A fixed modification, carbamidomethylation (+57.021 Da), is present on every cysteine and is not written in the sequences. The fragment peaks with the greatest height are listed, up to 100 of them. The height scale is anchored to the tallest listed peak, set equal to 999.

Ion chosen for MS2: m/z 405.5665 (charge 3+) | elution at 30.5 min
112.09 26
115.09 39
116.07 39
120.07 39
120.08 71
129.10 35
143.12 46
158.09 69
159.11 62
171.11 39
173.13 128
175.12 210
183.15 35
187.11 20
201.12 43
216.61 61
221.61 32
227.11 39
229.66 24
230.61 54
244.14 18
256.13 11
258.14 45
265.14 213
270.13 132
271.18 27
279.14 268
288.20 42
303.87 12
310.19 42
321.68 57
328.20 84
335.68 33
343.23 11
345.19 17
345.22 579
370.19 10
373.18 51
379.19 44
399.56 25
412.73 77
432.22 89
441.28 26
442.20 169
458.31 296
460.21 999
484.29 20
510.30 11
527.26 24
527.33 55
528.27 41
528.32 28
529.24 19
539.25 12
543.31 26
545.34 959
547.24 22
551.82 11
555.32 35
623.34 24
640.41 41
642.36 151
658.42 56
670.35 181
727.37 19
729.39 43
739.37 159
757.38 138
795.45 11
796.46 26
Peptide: SRESPLSLGLR
Confidence in the match: 0.99
Not ruled out: none found
PTMs: none
Elemental formula: C51H91N17O17
Theoretical neutral mass: 1213.6779 Da
Cleavages seen: 9 of 10
Residues the ladder does not order: S1-R2
Interpreted peaks: 460.21 (b4); 545.34 (y5); 345.22 (y3); 458.31 (y4); 279.14 (b5++); 175.12 (y1); 670.35 (b6); 442.20 (b4-H2O); 739.37 (b7-H2O); 642.36 (a6); 757.38 (b7); 270.13 (b5-H2O++); 173.13 (internal-LS-CO); 432.22 (a4); 328.20 (y3-NH3); 158.09 (y1-NH3); 658.42 (y6); 527.33 (y5-H2O); 230.61 (b4++); 373.18 (b3); 143.12 (internal-LG-CO); 258.14 (internal-SLG); 379.19 (b7++); 729.39 (a7); 201.12 (internal-LS); 288.20 (y2); 640.41 (y6-H2O); 227.11 (b2-NH3); 171.11 (internal-LG); 555.32 (y10-H2O++); 335.68 (b6++); 221.61 (b4-H2O++); 528.32 (y5-NH3); 271.18 (y2-NH3); 441.28 (y4-NH3); 112.09 (immonium R-NH3); 399.56 (p-H2O+++); 229.66 (y4++); 244.14 (b2); 345.19 (a3); 539.25 (b5-H2O); 370.19 (b7-H2O++)

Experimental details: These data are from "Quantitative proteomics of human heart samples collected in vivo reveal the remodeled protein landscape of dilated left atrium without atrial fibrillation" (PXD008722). Taxonomy: Homo sapiens. Sample conditions: material: right atrium biopsy; clinical group: mitral valve regurgitation; fraction: 9. Digestion protease: trypsin. Mass spectrometer Q Exactive, fragmentation HCD.